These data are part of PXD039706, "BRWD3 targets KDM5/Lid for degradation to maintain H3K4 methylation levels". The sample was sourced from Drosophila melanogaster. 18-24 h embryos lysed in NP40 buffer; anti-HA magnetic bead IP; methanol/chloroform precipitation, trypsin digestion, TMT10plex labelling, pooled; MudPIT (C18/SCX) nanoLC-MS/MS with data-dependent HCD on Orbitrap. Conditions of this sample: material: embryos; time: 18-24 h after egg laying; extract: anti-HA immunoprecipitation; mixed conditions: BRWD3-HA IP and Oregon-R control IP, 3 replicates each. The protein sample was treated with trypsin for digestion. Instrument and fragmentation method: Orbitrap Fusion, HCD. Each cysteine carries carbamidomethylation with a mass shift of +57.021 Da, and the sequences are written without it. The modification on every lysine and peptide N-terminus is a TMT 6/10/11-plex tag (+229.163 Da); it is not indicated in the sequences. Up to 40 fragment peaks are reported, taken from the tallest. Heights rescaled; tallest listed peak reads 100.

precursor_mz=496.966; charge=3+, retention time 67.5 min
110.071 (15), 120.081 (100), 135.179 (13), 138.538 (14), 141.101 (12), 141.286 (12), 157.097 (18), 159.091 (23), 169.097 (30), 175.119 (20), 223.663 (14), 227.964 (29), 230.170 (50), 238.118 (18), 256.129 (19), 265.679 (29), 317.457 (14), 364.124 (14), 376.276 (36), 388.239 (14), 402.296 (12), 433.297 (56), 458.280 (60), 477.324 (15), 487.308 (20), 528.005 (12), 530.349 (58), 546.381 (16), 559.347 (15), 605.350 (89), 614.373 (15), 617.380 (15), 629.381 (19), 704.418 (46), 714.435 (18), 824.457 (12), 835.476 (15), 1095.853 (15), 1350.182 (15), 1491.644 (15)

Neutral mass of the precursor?
In daltons, 1487.876, from (m/z − 1.00728) × 3.

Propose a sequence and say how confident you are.
LDFVAPSPGK
Match confidence: firm, 99%

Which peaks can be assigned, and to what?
{"y1": 376.276, "y2": 433.297, "y3": 530.349, "y3^2+": 265.679, "y4": 617.380, "y5": 714.435, "b2": 458.280, "b3": 605.350, "b4": 704.418, "int AP-CO": 141.101, "int AP": 169.097, "int APS-H2O": 238.118, "int APS": 256.129, "immonium F": 120.081, "intact tag": 230.170}

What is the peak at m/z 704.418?
The peak at m/z 704.418 belongs to b4, i.e. the first 4 residues (LDFV), charge 1+.